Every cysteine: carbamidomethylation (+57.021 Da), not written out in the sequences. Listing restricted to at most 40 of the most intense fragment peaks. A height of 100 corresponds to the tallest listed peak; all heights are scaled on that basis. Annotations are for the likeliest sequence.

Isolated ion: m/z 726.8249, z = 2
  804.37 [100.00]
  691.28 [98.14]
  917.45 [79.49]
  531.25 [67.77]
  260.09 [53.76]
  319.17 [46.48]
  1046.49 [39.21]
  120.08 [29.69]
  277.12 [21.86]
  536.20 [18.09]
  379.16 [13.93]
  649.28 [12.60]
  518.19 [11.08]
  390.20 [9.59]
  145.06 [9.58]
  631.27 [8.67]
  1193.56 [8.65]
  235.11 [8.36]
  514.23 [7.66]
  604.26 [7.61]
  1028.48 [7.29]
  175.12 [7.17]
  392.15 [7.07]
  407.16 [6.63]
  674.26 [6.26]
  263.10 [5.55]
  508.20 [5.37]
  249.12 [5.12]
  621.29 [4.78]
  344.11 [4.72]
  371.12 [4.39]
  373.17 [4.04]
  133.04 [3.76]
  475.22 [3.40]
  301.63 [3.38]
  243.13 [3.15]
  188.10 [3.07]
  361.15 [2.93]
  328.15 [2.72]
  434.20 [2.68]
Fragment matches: y1 = 175.12; y3 = 319.17; y4 = 434.20; y5 = 531.25; y6 = 691.28; y7 = 804.37; y8 = 917.45; y9 = 1046.49; y10 = 1193.56; b2 = 145.06; b3 = 260.09; b4 = 407.16; b5 = 536.20; b6 = 649.28; y5-NH3 = 514.23; y6-NH3 = 674.26; y9-H2O = 1028.48; b5-H2O = 518.19; b6-H2O = 631.27; a4 = 379.16; a5 = 508.20; a6 = 621.29; internal DF-CO = 235.11; internal EL = 243.13; internal FE-CO = 249.12; internal DF = 263.10; internal FE = 277.12; internal FEL = 390.20; internal DFE = 392.15; immonium F = 120.08; immonium C(cam) = 133.04
Rank 1: SGDFELLCPDGSR (0.99)
Modifications: only the fixed ones
Elemental formula: C60H93N17O23S
Theoretical neutral mass: 1451.6351 Da
Precursor error: +0.1 ppm
Precursor neutral mass: 1451.635 Da

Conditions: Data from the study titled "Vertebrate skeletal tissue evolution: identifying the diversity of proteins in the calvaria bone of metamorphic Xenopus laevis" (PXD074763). Sampled organism(s): Xenopus laevis. Enzyme used for proteolysis: trypsin. Analysis was carried out on Q Exactive HF-X. Fragments with a clear isotope pattern were recalculated as singly charged ions.